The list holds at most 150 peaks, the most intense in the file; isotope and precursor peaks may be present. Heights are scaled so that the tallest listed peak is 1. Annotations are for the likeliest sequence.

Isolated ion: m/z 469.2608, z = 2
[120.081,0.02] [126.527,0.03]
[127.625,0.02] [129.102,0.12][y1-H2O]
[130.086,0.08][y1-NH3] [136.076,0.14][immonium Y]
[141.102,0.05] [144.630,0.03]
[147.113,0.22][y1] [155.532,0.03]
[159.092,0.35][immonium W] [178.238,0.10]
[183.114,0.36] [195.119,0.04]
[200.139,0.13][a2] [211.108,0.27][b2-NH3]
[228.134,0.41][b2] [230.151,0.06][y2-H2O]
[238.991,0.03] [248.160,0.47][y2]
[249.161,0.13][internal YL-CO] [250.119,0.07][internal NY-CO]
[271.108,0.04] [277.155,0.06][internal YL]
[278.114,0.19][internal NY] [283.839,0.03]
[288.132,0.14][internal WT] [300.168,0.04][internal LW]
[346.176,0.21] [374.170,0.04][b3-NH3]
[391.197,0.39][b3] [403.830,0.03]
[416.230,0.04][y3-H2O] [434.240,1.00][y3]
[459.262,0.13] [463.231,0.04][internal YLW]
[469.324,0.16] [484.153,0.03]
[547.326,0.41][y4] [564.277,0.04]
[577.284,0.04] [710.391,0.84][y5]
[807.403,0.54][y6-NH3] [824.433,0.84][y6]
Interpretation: LNYLWTK
Chance of being right: 99%
Formula: C46H68N10O11 | Share of listed intensity explained: 83% | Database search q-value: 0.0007 | Observed mass: 936.507 Da

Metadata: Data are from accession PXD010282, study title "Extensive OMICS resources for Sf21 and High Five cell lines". Species listed for the study: Spodoptera frugiperda and Trichoplusia ni. For digestion, trypsin was used. Where isotope peaks gave a fragment's charge, it was converted to its singly charged m/z.